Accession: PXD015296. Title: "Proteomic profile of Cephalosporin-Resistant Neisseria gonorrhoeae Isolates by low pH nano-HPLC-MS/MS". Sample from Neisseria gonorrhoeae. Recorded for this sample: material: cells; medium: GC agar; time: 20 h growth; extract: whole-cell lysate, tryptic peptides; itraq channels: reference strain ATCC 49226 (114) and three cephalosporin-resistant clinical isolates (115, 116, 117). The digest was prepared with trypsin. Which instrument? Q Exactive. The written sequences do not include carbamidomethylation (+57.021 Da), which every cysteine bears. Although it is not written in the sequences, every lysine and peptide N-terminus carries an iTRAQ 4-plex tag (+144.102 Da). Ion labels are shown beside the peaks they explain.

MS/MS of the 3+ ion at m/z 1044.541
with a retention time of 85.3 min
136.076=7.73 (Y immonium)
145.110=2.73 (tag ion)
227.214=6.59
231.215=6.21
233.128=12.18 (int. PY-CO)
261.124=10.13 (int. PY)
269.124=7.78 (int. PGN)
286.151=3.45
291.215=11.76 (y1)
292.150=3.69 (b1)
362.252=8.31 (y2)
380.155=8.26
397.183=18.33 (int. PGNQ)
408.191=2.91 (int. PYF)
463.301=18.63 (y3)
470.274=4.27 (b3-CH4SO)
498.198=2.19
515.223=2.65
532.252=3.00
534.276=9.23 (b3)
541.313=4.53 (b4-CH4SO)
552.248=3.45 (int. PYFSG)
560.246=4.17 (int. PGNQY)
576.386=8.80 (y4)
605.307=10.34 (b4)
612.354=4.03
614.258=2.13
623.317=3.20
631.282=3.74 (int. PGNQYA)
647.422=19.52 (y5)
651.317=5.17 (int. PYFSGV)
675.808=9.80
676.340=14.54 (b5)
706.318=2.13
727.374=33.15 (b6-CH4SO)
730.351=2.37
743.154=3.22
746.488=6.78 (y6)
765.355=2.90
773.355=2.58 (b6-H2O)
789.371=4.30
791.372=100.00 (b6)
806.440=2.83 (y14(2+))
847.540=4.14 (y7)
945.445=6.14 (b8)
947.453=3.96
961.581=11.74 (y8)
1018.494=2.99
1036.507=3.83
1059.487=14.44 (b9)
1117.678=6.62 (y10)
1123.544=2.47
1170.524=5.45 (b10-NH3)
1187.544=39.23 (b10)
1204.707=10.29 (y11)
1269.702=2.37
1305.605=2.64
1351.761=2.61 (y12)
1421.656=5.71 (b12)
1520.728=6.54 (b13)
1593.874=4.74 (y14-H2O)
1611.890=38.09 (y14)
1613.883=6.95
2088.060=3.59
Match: M[+15.9949]LEAADPGNQYAVPYFSGVNTVAITAK, 0.99
PTMs: oxidation on M1
Calculated mass: 3130.5889 Da
Intensity explained: 84%
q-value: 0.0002
Residues whose order the peaks leave open: L2-E3, P7-G8, Y11-A12, P14-Y15, G18-V19